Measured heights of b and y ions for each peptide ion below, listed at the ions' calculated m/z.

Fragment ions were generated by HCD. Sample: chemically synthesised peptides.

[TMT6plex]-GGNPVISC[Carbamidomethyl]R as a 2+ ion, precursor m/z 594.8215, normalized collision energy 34
175.119 100 y1
287.192 13 b1
335.150 11 y2
344.213 11 b2
422.182 22 y3
458.256 79 b3
535.266 14 y4
555.309 8 b4
654.377 83 b5
731.387 40 y6
767.461 67 b6
845.430 8 y7
854.493 24 b7
902.451 9 y8
1014.524 25 b8

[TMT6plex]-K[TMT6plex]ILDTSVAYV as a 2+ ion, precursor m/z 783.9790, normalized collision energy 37
281.150 13 y2
515.339 22 b5++
558.855 100 b6++
587.428 6 b1
608.389 56 b7++
643.908 52 b8++
700.512 3 b2
725.440 2 b9++
813.596 3 b3
928.623 7 b4
1029.671 3 b5
1116.703 7 b6
1215.771 4 b7
1286.808 5 b8

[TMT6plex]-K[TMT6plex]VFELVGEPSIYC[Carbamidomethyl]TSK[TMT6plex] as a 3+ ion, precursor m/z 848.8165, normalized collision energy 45
294.218 8 b1++
343.752 13 b2++
376.276 21 y1
417.286 21 b3++
463.308 23 y2
481.807 100 b4++
538.349 40 b5++
564.355 21 y3
587.428 25 b1
587.884 13 b6++
616.394 15 b7++
680.916 7 b8++
686.497 11 b2
724.386 23 y4
833.565 11 b3
887.449 19 y5
962.608 35 b4
1000.534 4 y6
1075.692 14 b5
1087.566 4 y7
1174.760 6 b6
1184.618 4 y8
1231.781 5 b7
1360.824 3 b8

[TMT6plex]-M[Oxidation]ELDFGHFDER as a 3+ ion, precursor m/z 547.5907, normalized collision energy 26
175.119 14 y1
304.162 100 y2
352.162 47 y5++
377.206 2 b1
380.672 19 y6++
419.188 9 y3
454.206 84 y7++
506.248 19 b2
511.720 3 y8++
538.258 21 b7++
566.257 44 y4
568.262 5 y9++
611.792 4 b8++
619.332 5 b3
632.783 1 y10++
669.305 75 b9++
703.316 13 y5
733.827 7 b10++
734.359 62 b4
760.337 17 y6
881.428 7 b5
907.406 5 y7
938.449 24 b6
1022.433 4 y8

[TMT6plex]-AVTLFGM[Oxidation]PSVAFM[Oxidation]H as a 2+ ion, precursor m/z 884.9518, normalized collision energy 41
156.077 100 y1
301.207 36 b1
303.112 14 y2
400.276 34 b2
450.181 4 y3
501.323 49 b3
521.218 3 y4
614.407 48 b4
761.476 25 b5
818.497 51 b6
965.533 10 b7

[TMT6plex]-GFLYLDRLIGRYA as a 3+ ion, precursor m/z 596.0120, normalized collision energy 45
253.118 20 y2
287.192 26 b1
424.759 32 y7++
434.260 98 b2
466.241 27 y4
547.344 100 b3
547.813 20 b7++
579.325 33 y5
689.408 14 b10++
692.409 21 y6
710.407 57 b4
823.492 15 b5
938.518 23 b6

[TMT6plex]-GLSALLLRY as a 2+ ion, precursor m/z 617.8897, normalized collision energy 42
182.081 3 y1
287.192 16 b1
338.182 7 y2
400.276 11 b2
451.266 5 y3
487.308 21 b3
527.353 10 b8++
558.345 86 b4
564.350 4 y4
671.429 100 b5
677.434 4 y5
748.472 5 y6
784.513 43 b6
835.504 9 y7
897.597 9 b7
948.588 4 y8